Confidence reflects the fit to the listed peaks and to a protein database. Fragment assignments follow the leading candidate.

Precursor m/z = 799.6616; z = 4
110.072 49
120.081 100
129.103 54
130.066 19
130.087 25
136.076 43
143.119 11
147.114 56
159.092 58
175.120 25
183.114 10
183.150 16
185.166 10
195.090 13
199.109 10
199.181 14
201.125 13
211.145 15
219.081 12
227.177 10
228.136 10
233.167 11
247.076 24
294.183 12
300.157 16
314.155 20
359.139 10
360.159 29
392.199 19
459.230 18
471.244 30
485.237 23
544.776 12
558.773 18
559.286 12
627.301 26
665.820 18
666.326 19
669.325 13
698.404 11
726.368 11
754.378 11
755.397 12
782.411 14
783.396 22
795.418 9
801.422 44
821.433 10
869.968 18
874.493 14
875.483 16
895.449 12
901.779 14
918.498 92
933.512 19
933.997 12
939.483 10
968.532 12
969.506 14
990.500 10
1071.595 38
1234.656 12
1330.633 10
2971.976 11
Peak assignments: 147.114 [y1], 1071.595 [y9], 1234.656 [y10], 933.512 [y16^2], 627.301 [b5], 314.155 [b5^2], 726.368 [b6], 783.396 [b7], 392.199 [b7^2], 485.237 [b8^2], 558.773 [b9^2], 1330.633 [b11], 665.820 [b11^2], 129.103 [y1-H2O], 130.087 [y1-NH3], 755.397 [a7], 795.418 [precursor-NH3^4], 183.150 [int PL-CO], 195.090 [int GH], 199.181 [int LI-CO], 211.145 [int PL], 227.177 [int LI], 228.136 [int IN], 110.072 [H immonium], 120.081 [F immonium], 136.076 [Y immonium], 159.092 [W immonium], 666.326 [b11^2 isotope]
Leading candidate: ARDFHVGWFVDPLINGHYPQIMQDLVK
Certainty: very likely, 90%
Other possibilities: n/a
Formula: C149H219N39O38S; Calculated monoisotopic mass: 3194.6124 Da; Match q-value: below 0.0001

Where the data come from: Proteins were cut into peptides with trypsin. Frag. method: HCD.